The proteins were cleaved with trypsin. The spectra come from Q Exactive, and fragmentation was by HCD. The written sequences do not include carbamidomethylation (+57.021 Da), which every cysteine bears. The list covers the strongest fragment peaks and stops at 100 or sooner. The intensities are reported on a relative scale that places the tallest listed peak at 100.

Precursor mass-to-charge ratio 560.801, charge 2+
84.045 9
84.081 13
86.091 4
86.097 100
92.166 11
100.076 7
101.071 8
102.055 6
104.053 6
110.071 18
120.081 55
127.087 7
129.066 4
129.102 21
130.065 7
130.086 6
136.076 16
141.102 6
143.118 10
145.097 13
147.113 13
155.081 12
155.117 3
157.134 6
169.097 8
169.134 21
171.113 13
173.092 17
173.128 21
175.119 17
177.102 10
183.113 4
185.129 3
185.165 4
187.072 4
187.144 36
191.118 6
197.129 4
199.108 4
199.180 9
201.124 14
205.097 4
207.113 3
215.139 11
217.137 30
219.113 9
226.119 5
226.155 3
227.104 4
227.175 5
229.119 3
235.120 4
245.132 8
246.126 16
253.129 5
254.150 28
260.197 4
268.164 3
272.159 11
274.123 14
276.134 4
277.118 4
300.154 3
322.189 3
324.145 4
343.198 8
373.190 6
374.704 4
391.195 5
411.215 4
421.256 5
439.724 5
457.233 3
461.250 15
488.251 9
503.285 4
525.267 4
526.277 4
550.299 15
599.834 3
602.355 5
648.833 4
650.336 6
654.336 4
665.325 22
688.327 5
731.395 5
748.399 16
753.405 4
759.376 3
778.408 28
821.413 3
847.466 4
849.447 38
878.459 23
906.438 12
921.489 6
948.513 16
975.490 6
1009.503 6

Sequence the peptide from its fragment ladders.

Precursor record: m/z 560.801 | charge 2+ | neutral mass 1119.587 Da.

y ladder from the C-terminus, baseline water + proton = 19.018:
y1 175.119: +156.101 = R
y2 322.189: +147.070 = F
y3 421.256: +99.067 = V
y4 550.299: +129.043 = E
y5 665.325: +115.026 = D
y6 778.408: +113.083 = L/I
y7 849.447: +71.039 = A
y8 948.513: +99.066 = V
Final y -> MH+: 172.08 = a gap (could be A + T, in either order)

b series, reading in from the N-terminus, initial value a proton (1.007):
b2 173.092: +172.085 = a gap (could be A + T, in either order)
b3 272.159: +99.067 = V
b4 343.198: +71.039 = A

Combined: [172.085]VALDEVFR. These steps give only the mass of each gap. L stands for leucine or isoleucine, which have the same mass.

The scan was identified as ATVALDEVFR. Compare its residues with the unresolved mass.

172.085 = AT (calculated 172.085)
The peptide's calculated mass is 1119.592 Da.

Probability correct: 99%
Ions assigned: 175.119 is y1, 322.189 is y2, 421.256 is y3, 550.299 is y4, 665.325 is y5, 778.408 is y6, 849.447 is y7, 948.513 is y8, 173.092 is b2, 272.159 is b3, 343.198 is b4, 155.081 is b2-H2O, 254.150 is b3-H2O, 145.097 is a2, 300.154 is int. ALD, 457.233 is int. LDEV, 84.045 is imm E-H2O, 86.097 is imm L/I, 102.055 is imm E, 120.081 is imm F